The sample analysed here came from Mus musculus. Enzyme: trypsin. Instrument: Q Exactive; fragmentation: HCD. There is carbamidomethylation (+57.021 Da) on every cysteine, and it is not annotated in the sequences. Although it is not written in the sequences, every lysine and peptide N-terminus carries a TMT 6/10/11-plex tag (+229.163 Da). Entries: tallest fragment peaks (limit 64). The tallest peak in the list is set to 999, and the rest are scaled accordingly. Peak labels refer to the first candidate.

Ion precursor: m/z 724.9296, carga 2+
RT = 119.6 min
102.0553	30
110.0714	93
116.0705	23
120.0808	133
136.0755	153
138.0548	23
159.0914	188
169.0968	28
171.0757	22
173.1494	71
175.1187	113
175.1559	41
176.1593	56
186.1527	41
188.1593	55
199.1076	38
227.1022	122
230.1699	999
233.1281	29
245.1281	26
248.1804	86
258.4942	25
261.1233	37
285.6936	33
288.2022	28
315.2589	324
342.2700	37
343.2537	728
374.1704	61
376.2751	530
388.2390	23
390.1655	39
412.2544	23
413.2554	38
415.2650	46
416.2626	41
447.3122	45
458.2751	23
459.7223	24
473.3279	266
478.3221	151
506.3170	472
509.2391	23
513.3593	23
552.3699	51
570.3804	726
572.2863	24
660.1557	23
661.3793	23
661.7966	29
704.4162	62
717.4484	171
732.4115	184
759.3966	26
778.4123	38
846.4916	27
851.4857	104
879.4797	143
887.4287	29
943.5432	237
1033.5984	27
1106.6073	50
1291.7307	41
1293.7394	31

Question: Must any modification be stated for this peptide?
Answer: No, none.

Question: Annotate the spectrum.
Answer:
102.0553	immonium E
120.0808	immonium F
136.0755	immonium Y
199.1076	int PE-CO
227.1022	int PE
230.1699	intact tag
233.1281	int YP-CO
245.1281	int FP
261.1233	int YP
315.2589	a1
343.2537	b1
374.1704	int PEF
376.2751	y1
390.1655	int YPE
473.3279	y2
478.3221	a2
506.3170	b2
552.3699	y3-H2O
570.3804	y3
704.4162	a4
717.4484	y4
732.4115	b4
846.4916	y5
851.4857	a5
879.4797	b5
943.5432	y6
1106.6073	y7

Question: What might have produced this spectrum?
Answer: LYPEFPPK
Match confidence: almost certain

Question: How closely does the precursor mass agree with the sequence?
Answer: Taking 724.9313 as the calculated m/z, the error equals -2.4 ppm.

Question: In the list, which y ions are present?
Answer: y1, y2, y3, y4, y5, y6 and y7.

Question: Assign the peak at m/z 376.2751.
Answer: m/z 376.2751 corresponds to y1, i.e. the last residue (K), charge 1+.

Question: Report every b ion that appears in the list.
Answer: b1, b2, b4 and b5.